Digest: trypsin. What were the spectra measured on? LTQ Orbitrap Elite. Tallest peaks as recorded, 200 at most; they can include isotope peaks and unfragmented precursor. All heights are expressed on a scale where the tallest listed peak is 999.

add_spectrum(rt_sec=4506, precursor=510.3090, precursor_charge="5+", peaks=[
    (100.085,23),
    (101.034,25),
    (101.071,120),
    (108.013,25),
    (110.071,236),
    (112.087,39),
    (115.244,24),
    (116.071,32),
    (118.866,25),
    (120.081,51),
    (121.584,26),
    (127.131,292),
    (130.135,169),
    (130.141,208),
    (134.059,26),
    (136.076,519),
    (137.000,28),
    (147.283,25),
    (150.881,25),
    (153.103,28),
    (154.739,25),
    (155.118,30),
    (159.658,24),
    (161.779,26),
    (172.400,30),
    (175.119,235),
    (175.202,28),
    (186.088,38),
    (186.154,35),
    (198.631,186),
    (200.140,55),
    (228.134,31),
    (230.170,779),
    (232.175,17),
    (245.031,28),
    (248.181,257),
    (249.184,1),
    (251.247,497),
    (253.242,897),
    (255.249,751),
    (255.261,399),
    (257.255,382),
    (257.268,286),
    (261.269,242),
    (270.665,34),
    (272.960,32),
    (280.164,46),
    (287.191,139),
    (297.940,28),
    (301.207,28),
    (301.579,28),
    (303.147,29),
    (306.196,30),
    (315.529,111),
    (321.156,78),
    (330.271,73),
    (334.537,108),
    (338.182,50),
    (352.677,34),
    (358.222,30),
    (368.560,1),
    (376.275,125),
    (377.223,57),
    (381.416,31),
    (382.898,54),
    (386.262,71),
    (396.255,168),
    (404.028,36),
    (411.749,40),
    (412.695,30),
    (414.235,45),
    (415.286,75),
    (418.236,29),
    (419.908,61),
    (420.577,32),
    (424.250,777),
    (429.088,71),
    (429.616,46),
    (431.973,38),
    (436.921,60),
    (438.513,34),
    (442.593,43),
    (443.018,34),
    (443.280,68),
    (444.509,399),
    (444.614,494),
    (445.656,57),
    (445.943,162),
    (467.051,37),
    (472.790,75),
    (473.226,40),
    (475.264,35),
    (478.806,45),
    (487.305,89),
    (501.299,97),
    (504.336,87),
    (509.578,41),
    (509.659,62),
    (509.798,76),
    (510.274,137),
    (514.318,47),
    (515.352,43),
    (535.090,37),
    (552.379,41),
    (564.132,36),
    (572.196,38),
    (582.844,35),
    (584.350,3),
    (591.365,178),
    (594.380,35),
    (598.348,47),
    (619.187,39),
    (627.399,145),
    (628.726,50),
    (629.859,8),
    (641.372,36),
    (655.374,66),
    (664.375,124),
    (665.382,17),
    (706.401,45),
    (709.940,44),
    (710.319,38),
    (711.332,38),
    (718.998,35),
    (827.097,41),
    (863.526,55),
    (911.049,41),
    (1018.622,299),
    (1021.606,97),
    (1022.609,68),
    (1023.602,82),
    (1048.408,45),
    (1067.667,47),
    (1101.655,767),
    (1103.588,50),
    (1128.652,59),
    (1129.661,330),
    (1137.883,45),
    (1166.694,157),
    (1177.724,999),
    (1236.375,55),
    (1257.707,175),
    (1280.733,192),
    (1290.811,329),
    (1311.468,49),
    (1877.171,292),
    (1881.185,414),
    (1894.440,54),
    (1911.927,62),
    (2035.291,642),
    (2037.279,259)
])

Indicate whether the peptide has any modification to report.
Yes, it is modified: a TMT 6/10/11-plex tag on the N-terminus, a TMT 6/10/11-plex tag on K4 and a TMT 6/10/11-plex tag on K10.

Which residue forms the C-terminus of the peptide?
R = arginine.

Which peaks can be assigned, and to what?
y_1 +R 175.119
y_2 +Y 338.182
y_5 +VQV 664.375
y_8 +GK[TMT6plex]V 1177.724
y_9 +I 1290.811
y_10++ +Q 709.940
b_1 +[TMT6plex]-G 287.191
b_2 +H 424.250
b_4++ +YK[TMT6plex] 472.790
b_4+++ 315.529
b_5++ +G 501.299
b_5+++ 334.537
b_6 +Q 1129.661
b_6+++ 377.223
b_7 +Q 1257.707
b_7+++ 419.908
y_2-NH3 321.156
a_2 396.255
a_6 1101.655
imm. Q 101.071
imm. H 110.071
imm. R-NH3 112.087
imm. Y 136.076
intact tag 230.170
reporter ion 127.131
reporter ion 130.135
reporter ion 130.141
y_5 M+1 665.382

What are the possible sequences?
[TMT6plex]-GHYK[TMT6plex]GQQIGK[TMT6plex]VVQVYR (high)

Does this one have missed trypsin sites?
2 left uncut: after K4 and K10.